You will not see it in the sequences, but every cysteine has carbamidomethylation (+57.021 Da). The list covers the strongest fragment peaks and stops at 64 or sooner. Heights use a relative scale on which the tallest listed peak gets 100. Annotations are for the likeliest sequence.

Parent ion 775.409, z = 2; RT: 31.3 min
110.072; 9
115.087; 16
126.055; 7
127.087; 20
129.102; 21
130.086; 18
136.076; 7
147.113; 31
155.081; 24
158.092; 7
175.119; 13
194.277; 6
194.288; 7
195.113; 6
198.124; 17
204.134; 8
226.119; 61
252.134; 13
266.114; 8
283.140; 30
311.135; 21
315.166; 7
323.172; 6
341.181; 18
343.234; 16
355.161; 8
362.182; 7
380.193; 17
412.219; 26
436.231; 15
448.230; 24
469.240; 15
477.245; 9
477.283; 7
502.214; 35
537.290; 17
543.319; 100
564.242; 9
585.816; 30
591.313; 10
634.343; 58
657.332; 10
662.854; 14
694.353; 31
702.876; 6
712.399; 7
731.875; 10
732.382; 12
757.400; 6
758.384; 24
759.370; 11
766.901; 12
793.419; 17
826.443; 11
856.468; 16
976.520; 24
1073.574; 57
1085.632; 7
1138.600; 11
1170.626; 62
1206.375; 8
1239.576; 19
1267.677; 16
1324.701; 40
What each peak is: 315.17 (y(3) +PAQ) | 412.22 (y(4) +P) | 469.24 (y(5) +G) | 694.35 (y(7) +PQ) | 976.52 (y(10) +PGK) | 1073.57 (y(11) +P) | 537.29 (y(11)++) | 1170.63 (y(12) +P) | 585.82 (y(12)++) | 1267.68 (y(13) +P) | 634.34 (y(13)++) | 1324.70 (y(14) +G) | 662.85 (y(14)++) | 226.12 (b(2) +PQ) | 283.14 (b(3) +G) | 380.19 (b(4) +P) | 477.25 (b(5) +P) | 856.47 (b(9)) | 1138.60 (b(12) +PQG) | 266.11 (b(3)-NH3) | 362.18 (b(4)-H2O) | 198.12 (a(2)) | 766.90 (p-NH3++) | 127.09 (internal GP-CO) | 155.08 (internal GP) | 195.11 (internal PP) | 252.13 (internal GPP) | 323.17 (internal GPPA) | 477.28 (internal PPPGK)
Best hit: PQGPPPPGKPQGPPAQ
Est. probability: 99%
Calculated monoisotopic mass: 1548.8049 Da
From protein: Basic salivary proline-rich protein 1 (PRB1, P04280)
Residues: 312-327
Stretches of unproven order: P1-Q2, P7-K9, P10-Q11, P14-Q16

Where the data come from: organism=Homo sapiens. Experimental condition: material: saliva; clinical group: healthy; fraction: 6. Frag. method: HCD.